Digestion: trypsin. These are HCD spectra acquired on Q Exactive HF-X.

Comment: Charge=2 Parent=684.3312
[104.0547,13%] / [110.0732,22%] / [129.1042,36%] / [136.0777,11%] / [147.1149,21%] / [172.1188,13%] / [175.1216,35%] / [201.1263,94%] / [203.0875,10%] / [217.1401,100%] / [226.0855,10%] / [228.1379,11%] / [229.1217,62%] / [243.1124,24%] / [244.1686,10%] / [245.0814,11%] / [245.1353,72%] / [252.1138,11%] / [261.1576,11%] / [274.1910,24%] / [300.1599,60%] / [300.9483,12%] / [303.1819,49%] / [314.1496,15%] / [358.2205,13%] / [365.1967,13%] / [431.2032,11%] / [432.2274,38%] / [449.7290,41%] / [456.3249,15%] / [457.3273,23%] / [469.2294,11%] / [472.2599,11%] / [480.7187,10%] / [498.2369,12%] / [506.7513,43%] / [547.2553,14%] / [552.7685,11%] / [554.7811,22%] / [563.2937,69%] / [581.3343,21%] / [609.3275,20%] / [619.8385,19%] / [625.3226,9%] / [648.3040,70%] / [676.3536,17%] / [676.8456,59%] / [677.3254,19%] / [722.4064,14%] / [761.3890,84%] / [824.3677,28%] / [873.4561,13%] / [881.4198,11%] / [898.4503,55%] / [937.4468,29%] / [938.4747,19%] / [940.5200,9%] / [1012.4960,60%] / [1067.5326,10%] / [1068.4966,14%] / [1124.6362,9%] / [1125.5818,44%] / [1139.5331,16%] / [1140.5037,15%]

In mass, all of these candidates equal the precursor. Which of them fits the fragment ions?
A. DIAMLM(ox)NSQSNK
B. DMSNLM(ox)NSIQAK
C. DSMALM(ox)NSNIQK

DIAMLM(ox)NSQSNK, choice A. How many b and y ions does each candidate match? 11 for A, 1 for B and 1 for C.

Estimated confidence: 99%
Fragment assignments: 104.0547 = imm M | 129.1042 = y1-H2O | 147.1149 = y1 | 201.1263 = a2 | 229.1217 = b2 | 261.1576 = y2 | 300.1599 = b3 | 431.2032 = b4 | 469.2294 = y8++ | 677.3254 = y6 | 824.3677 = y7 | 873.4561 = y8-CH4SO | 937.4468 = y8 | 1068.4966 = y9 | 1139.5331 = y10